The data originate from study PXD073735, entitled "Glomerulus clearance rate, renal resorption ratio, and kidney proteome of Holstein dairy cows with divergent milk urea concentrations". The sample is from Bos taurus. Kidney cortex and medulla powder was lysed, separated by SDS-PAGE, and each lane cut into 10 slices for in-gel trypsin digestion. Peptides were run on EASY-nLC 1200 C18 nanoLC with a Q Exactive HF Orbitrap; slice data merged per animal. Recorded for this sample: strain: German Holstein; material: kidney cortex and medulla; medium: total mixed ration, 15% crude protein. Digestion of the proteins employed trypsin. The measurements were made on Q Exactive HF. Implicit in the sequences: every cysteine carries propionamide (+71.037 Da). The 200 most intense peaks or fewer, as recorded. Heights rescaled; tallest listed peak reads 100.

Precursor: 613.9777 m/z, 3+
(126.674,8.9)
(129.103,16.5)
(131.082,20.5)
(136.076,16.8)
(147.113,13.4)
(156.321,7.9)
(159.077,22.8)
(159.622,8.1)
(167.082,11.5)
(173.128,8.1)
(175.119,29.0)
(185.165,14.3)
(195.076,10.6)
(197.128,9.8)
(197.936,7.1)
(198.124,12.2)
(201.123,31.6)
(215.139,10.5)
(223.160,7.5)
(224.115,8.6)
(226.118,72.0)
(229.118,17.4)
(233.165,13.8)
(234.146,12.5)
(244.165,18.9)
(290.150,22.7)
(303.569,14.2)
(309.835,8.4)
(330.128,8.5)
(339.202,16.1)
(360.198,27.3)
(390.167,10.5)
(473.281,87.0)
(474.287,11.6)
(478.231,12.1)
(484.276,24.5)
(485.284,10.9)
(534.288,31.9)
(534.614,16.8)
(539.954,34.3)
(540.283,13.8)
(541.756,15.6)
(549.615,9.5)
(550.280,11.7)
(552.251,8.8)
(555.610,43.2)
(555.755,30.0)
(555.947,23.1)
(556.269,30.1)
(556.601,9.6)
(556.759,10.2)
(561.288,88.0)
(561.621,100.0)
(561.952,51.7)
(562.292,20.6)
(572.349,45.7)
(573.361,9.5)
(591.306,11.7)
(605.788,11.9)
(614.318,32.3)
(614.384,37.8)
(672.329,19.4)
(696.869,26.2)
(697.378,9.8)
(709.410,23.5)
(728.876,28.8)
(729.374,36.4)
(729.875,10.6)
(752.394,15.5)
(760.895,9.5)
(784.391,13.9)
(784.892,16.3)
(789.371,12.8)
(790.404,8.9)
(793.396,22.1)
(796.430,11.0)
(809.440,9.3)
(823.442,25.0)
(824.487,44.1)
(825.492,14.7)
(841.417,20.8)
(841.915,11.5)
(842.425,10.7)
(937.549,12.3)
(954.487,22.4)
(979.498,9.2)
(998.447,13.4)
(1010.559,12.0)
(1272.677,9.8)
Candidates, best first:
1) ASPQLM(+15.99)EIMNHVLGQR, confident, 98%
Modifications: oxidation on M6
Elemental formula: C77H130N24O24S2
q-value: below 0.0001
Species: Bos taurus
Residues the ladder does not order: A1-S2, P3-Q4, M6-E7, G14-Q15
Fragment ions:
131.082 → a2
159.077 → b2
175.119 → y1
339.202 → int. PQL
360.198 → y3
390.167 → int. LM(+15.99)E
473.281 → y4
474.287 → y4 isotope
534.288 → y9 2+
561.288 → y14 3+
561.621 → y14 3+ isotope
561.952 → y14 3+ 2nd isotope
572.349 → y5
672.329 → y11 2+
696.869 → y12-CH4SO 2+
709.410 → y6
728.876 → y12 2+
729.374 → y12 2+ isotope
729.875 → y12 2+ 2nd isotope
784.391 → y13-NH3 2+
784.892 → y13-NH3 2+ isotope
823.442 → y7
841.417 → y14 2+
841.915 → y14 2+ isotope
954.487 → y8